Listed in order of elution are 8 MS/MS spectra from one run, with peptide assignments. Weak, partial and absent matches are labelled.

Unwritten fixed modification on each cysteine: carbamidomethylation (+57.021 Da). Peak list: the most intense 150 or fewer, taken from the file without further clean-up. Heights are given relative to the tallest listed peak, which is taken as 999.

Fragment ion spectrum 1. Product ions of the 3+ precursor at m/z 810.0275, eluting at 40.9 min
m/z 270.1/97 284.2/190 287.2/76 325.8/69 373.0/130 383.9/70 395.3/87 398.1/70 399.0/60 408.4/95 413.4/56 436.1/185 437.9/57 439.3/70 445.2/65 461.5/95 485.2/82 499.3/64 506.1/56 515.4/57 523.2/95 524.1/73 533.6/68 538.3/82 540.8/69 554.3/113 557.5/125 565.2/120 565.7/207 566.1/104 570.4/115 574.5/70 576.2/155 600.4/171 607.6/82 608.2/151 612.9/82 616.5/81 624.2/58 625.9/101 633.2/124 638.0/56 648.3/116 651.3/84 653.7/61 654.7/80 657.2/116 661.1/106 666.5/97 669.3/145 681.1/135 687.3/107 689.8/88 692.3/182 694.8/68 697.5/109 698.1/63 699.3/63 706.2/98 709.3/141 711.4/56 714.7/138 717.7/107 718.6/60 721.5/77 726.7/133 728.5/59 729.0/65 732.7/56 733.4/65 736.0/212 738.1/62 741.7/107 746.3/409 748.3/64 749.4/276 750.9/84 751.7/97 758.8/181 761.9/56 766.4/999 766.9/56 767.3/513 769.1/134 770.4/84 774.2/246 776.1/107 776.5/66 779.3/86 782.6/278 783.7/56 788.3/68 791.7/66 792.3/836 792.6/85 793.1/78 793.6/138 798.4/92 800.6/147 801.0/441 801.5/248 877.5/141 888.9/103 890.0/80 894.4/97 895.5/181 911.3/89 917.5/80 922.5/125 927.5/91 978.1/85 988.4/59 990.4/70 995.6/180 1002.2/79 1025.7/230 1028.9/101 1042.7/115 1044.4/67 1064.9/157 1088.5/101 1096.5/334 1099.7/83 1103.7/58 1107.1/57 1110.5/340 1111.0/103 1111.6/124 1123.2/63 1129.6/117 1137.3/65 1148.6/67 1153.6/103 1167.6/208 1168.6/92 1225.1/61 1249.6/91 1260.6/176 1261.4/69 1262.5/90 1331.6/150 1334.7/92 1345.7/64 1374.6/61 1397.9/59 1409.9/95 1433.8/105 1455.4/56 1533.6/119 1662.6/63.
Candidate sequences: {"HAGGLSTSTDDSMATTQPDVGNHK via the M+1 peak": "confident"}
Formula: C97H155N31O40S
Monoisotopic mass: 2426.0768 Da
Share of listed intensity explained: 24%
Order taken from the database: H1-L5, T9-D10, D11-S12, V20-G21, H23-K24
Annotation:
- 284.2: y2
- 383.9: y7²⁺
- 398.1: y3
- 436.1: b5
- 523.2: b6
- 554.3: y5
- 565.7: b12²⁺
- 624.2: b7
- 651.3: y6-H2O
- 666.5: b14²⁺
- 669.3: y6
- 711.4: b8
- 748.3: y7-H2O
- 749.4: y7-NH3
- 750.9: y14²⁺
- 766.4: y7
- 894.4: y8
- 927.5: b10
- 978.1: b20-H2O²⁺
- 995.6: y9
- 1096.5: y10
- 1129.6: b12
- 1167.6: y11
- 1168.6: y11 13C
- 1260.6: b13
- 1331.6: b14
- 1533.6: b16

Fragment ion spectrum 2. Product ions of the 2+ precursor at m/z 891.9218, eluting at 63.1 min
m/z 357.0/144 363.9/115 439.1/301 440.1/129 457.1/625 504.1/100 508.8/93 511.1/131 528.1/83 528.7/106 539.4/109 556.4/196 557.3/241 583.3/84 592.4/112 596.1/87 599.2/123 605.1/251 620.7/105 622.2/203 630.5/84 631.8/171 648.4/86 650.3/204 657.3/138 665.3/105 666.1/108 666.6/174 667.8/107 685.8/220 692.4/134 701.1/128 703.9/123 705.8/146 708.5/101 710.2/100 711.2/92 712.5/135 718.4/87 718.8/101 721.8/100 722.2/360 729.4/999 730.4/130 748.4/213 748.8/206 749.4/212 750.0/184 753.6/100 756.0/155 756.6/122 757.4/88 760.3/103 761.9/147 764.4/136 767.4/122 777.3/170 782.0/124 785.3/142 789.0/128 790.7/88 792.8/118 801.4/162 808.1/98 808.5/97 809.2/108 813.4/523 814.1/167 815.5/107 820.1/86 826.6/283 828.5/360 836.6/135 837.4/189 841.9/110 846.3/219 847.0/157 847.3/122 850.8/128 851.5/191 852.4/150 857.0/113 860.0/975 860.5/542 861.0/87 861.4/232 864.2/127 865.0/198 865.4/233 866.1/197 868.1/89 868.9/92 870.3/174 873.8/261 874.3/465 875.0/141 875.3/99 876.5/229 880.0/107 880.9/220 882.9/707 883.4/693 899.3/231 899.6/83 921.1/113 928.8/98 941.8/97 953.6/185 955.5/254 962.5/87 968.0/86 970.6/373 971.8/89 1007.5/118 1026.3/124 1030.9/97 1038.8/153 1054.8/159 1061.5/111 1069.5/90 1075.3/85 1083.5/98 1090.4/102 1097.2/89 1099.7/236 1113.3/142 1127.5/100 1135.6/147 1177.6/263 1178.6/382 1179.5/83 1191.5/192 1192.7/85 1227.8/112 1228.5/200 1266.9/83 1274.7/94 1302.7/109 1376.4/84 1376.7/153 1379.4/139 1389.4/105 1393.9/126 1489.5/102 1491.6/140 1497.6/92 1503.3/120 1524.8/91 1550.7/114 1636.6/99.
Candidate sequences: {"(fo)-QNEGVQEAAVHNALM(ox)K": "fairly confident"}
Formula: C73H119N23O27S
Monoisotopic mass: 1781.8366 Da
Mass error: -4.3 ppm
Share of listed intensity explained: 19%
Order taken from the database: Q1-G4, N12-A13, L14-K16
Annotation:
- 457.1: b4
- 556.4: b5
- 592.4: y5
- 729.4: y6
- 730.4: y6 13C
- 813.4: b7
- 828.5: y7
- 882.9: p-H2O²⁺
- 899.6: y8
- 953.6: y9-NH3
- 955.5: b9
- 970.6: y9
- 1099.7: y10
- 1227.8: y11
- 1376.7: b13

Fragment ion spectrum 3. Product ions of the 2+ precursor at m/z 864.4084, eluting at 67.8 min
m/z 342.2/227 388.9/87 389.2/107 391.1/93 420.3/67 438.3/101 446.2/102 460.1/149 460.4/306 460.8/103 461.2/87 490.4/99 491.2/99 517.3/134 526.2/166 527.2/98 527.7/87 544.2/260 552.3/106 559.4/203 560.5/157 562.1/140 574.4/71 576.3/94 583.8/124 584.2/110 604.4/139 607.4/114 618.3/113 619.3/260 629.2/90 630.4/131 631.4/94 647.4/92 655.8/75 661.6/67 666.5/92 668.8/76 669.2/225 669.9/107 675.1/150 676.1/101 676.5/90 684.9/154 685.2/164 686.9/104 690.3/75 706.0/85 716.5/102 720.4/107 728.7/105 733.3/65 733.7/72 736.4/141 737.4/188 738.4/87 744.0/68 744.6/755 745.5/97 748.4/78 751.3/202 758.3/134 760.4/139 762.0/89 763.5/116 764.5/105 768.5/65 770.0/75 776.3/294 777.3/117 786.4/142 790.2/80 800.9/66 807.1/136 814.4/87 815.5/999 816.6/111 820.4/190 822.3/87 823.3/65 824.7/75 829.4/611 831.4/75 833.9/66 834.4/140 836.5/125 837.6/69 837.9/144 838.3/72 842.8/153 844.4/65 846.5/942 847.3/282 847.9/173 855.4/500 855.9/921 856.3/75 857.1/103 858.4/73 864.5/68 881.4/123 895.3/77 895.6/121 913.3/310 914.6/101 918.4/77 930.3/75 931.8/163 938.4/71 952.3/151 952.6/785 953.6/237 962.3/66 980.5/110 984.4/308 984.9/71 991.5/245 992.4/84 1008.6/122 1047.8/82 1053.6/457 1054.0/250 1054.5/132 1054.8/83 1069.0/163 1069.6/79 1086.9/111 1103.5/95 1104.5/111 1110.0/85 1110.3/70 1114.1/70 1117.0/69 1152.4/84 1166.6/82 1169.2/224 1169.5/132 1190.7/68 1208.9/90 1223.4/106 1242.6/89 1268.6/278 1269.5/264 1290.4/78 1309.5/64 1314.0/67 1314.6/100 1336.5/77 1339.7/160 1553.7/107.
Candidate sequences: no peptide assigned

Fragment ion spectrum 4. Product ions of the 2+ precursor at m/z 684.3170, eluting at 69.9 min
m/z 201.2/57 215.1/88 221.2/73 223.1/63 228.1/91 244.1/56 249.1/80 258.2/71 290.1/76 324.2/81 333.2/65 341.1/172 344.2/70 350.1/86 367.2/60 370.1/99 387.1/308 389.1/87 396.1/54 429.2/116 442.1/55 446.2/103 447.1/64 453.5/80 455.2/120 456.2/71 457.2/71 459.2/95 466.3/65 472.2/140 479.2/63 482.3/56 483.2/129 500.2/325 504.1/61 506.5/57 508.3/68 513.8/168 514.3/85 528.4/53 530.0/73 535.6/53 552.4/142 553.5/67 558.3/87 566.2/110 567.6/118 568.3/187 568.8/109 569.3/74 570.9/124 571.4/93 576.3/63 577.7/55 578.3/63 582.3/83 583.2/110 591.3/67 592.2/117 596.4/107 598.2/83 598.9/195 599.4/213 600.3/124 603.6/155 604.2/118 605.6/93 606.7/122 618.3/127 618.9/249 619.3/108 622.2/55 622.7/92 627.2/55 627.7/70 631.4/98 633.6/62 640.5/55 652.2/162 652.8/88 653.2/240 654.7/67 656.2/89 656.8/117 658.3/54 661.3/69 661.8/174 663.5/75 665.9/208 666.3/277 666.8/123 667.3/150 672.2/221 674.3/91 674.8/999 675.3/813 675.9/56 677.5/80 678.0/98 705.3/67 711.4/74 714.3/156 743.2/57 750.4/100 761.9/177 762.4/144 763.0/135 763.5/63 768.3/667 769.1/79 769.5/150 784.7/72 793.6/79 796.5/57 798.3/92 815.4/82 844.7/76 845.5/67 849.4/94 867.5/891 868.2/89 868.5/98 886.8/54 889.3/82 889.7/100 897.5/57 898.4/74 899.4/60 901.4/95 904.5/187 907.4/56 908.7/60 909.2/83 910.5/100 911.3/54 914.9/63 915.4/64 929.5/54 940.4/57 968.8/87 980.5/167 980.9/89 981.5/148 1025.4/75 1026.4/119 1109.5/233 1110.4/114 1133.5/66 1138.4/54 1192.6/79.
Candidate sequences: {"CPELVDTYVDR via the M+1 peak": "confident"}
Formula: C58H91N15O21S
Monoisotopic mass: 1365.6235 Da
Share of listed intensity explained: 26%
Order taken from the database: C1-P2
Annotation:
- 258.2: b2
- 290.1: y2
- 387.1: b3
- 389.1: y3
- 472.2: a4
- 500.2: b4
- 653.2: y5
- 674.8: p-H2O²⁺
- 714.3: b6
- 768.3: y6
- 815.4: b7
- 849.4: y7-H2O
- 867.5: y7
- 980.5: y8
- 1109.5: y9
- 1110.4: y9 13C
- 1192.6: b10

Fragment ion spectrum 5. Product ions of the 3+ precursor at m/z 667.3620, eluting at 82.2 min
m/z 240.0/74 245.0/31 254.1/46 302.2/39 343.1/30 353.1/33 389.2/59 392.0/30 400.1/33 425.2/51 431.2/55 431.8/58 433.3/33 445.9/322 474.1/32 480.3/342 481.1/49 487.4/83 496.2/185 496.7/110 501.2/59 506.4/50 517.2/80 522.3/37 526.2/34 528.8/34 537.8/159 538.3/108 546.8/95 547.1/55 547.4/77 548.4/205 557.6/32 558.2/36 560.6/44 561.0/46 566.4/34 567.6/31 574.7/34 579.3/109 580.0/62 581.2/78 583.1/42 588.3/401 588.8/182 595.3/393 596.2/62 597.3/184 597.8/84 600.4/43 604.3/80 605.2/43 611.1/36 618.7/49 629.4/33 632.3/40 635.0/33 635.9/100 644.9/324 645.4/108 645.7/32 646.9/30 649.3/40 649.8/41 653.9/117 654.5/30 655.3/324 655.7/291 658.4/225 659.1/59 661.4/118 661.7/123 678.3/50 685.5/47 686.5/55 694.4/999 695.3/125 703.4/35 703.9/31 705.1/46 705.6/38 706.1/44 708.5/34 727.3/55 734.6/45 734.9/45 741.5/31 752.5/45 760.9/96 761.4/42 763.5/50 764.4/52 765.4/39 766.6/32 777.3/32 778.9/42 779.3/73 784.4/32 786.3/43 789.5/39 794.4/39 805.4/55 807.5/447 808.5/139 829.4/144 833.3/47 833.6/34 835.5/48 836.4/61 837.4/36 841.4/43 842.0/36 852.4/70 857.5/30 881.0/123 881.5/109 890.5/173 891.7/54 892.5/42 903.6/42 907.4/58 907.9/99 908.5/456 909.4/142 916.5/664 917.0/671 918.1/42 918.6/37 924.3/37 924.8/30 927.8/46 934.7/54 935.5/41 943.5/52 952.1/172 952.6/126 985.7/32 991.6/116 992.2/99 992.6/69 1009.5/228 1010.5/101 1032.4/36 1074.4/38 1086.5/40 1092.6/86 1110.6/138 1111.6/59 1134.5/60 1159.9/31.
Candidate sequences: {"PAAGQRPVLTTTIVDGFEK": "confident"}
Formula: C89H146N24O28
Monoisotopic mass: 1999.0738 Da
Mass error: -4.8 ppm
Share of listed intensity explained: 45%
Order taken from the database: G4-Q5, R6-P7, V8-L9, G16-K19
Annotation:
- 425.2: b5
- 445.9: b9²⁺
- 480.3: y4
- 487.4: b10-H2O²⁺
- 496.2: b10²⁺ or y9-H2O²⁺
- 537.8: b11-H2O²⁺
- 546.8: b11²⁺ or y10-H2O²⁺
- 595.3: y5
- 596.2: y5 13C
- 597.3: b12²⁺
- 644.9: b13-H2O²⁺
- 653.9: b13²⁺
- 678.3: b7
- 694.4: y6
- 695.3: y6 13C
- 760.9: b15²⁺
- 807.5: y7
- 808.5: y7 13C
- 881.0: y16²⁺
- 890.5: b9
- 891.7: b9 13C
- 908.5: y8
- 909.4: y8 13C
- 917.0: y17²⁺
- 952.1: y18²⁺
- 991.6: b10
- 1009.5: y9
- 1010.5: y9 13C
- 1092.6: b11
- 1110.6: y10
- 1111.6: y10 13C

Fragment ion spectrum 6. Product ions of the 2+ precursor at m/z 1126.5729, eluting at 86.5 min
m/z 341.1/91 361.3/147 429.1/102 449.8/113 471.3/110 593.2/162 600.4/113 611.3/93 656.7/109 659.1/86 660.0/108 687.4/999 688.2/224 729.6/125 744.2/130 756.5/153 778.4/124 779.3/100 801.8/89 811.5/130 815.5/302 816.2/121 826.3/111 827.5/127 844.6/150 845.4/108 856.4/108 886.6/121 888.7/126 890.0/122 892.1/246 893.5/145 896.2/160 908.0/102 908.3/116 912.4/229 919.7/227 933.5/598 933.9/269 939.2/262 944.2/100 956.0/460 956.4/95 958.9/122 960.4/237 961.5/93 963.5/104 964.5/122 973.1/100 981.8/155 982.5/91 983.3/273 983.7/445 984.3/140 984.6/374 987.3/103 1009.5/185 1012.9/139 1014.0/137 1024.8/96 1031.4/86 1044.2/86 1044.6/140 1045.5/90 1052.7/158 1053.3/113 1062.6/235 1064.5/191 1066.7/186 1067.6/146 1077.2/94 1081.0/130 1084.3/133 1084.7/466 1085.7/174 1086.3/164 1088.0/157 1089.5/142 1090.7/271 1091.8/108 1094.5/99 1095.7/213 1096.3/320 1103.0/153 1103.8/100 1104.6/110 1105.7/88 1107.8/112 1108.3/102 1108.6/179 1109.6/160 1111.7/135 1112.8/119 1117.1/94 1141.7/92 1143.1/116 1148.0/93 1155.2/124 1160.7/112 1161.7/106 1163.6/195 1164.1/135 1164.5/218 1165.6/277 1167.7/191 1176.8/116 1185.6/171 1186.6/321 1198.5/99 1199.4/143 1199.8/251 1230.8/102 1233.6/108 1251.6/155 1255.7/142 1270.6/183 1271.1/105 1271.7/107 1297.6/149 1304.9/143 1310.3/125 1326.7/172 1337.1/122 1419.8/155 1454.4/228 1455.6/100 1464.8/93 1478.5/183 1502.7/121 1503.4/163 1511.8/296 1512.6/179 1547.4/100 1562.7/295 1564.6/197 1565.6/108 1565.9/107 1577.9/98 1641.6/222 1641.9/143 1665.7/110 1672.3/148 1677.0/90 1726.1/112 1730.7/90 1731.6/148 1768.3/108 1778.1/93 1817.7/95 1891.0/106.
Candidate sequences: {"LNLPTAGGSAVADTPAQPTQWR via the M+1 peak": "confident"}
Formula: C98H155N29O32
Monoisotopic mass: 2250.1393 Da
Share of listed intensity explained: 21%
Order taken from the database: L1-L3, P4-A6, G7-S9, A10-V11, P18-Q20, W21-R22
Annotation:
- 341.1: b3
- 361.3: y2
- 593.2: b6-NH3
- 687.4: y5
- 811.5: b9
- 815.5: y6
- 886.6: y7
- 956.0: y19²⁺
- 963.5: b11-H2O
- 983.7: y8
- 1052.7: b12
- 1084.7: y9
- 1085.7: y9 13C
- 1117.1: p-H2O²⁺
- 1167.7: b13
- 1199.8: y10
- 1251.6: b14-NH3
- 1270.6: y11
- 1419.8: b16-NH3
- 1641.9: y16
- 1891.0: b20

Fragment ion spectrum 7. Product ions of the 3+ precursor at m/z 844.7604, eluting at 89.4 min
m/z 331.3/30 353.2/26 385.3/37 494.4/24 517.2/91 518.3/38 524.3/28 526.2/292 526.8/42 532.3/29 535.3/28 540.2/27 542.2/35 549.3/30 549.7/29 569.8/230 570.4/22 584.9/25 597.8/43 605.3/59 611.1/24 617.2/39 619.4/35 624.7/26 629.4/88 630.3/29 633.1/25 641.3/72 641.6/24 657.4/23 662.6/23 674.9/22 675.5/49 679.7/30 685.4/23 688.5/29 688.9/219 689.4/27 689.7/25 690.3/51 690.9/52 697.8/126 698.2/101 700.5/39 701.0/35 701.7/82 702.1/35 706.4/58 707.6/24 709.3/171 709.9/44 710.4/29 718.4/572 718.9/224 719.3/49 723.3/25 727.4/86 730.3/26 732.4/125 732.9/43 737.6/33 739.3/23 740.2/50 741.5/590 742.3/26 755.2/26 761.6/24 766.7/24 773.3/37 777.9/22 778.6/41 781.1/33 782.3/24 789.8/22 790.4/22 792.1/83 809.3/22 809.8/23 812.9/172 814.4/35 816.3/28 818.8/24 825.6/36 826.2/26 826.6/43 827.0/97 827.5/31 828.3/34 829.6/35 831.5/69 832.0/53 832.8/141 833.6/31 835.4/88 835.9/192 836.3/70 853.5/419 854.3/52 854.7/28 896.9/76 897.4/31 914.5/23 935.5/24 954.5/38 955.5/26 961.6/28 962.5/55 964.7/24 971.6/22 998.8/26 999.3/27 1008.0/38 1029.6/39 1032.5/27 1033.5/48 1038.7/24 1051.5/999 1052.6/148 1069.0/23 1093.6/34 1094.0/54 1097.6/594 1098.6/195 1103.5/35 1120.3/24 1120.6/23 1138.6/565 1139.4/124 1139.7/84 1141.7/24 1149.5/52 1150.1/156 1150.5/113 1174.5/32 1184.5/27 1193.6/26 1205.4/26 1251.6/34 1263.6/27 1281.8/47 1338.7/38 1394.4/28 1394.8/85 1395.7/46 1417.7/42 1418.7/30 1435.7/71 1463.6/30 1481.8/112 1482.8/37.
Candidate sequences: {"AYPAHTVLPFPSLSPTM(ox)TSGNISK": "fairly confident", "AYPAHTVLPFPSLSP(ox)TMTSGNISK": "doubtful"}
Localization is not certain.
Formula: C114H178N28O35S
Monoisotopic mass: 2531.2730 Da
Mass error: -5.4 ppm
Share of listed intensity explained: 55%
Peptide ends: one end was not made by the enzyme
Order taken from the database: A1-H5, V7-P9, T16-M17, S19-I22, S23-K24
Annotation, taking the likeliest candidate:
- 526.2: y10²⁺
- 540.2: b5
- 569.8: y11²⁺
- 605.3: y6
- 641.3: b6
- 688.9: b13-H2O²⁺
- 697.8: b13²⁺
- 706.4: y7
- 707.6: y7 13C
- 709.3: y14-H2O²⁺
- 718.4: y14²⁺
- 732.4: b14-H2O²⁺
- 741.5: b14²⁺
- 792.1: y15²⁺
- 835.4: y8-H2O or b8-H2O
- 853.5: y8 or b8
- 954.5: y9
- 955.5: y9 13C
- 1033.5: y10-H2O
- 1051.5: y10
- 1052.6: y10 13C
- 1097.6: b10
- 1098.6: b10 13C
- 1138.6: y11
- 1150.5: b22²⁺
- 1251.6: y12
- 1338.7: y13
- 1394.8: b13
- 1395.7: b13 13C
- 1435.7: y14
- 1481.8: b14
- 1482.8: b14 13C

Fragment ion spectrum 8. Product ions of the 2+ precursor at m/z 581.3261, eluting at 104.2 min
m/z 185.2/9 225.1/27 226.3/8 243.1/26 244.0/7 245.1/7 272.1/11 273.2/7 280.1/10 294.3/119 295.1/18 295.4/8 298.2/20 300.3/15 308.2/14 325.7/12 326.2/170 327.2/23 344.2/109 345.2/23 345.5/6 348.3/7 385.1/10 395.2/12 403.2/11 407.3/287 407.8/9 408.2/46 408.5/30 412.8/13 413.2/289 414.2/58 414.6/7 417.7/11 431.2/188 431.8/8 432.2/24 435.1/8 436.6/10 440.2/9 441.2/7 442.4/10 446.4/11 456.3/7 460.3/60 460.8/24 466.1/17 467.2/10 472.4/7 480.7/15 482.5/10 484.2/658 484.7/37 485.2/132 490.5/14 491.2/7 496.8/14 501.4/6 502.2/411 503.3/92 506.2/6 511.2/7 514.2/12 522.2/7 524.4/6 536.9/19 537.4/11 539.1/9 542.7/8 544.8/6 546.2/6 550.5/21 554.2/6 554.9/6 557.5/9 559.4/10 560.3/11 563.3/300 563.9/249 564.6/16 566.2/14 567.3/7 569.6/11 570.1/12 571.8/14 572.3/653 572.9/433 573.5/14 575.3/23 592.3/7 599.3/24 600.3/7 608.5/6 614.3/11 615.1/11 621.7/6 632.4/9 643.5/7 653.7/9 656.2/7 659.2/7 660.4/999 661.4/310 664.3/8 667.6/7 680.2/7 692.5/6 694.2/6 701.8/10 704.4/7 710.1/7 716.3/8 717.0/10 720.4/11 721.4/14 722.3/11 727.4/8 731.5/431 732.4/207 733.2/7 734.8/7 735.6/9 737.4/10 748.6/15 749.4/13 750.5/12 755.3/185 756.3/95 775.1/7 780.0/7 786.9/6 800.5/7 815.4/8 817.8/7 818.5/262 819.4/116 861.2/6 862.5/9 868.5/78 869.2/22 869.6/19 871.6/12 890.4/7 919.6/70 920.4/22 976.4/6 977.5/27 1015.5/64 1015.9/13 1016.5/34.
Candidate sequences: {"(fo)-LTTSAPGVLFK": "fairly confident"}
Formula: C54H88N12O16
Monoisotopic mass: 1160.6441 Da
Mass error: -5.6 ppm
Share of listed intensity explained: 74%
Order taken from the database: L1-T2, G7-V8
Annotation:
- 225.1: b2-H2O
- 243.1: b2
- 294.3: y2
- 326.2: b3-H2O
- 344.2: b3
- 407.3: y3
- 413.2: b4-H2O
- 431.2: b4
- 460.3: y9²⁺
- 484.2: b5-H2O
- 502.2: b5
- 503.3: b5 13C
- 563.3: y5
- 572.3: p-H2O²⁺
- 599.3: b6
- 600.3: b6 13C
- 660.4: y6
- 661.4: y6 13C
- 731.5: y7
- 732.4: y7 13C
- 755.3: b8
- 756.3: b8 13C
- 818.5: y8
- 819.4: y8 13C
- 868.5: b9
- 919.6: y9
- 920.4: y9 13C
- 1015.5: b10

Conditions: Organism of origin: Prymnesium parvum. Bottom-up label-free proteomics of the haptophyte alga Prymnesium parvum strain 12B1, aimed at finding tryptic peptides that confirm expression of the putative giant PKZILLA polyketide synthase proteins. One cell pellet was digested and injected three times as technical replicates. Sample conditions: strain: 12B1; material: lyophilized cell pellet; extract: tryptic peptides (urea/SDS lysate). Proteins were subjected to digestion with trypsin. Instrument: Orbitrap Fusion; fragmentation: CID. Expect fragment mass errors of up to 0.5 m/z.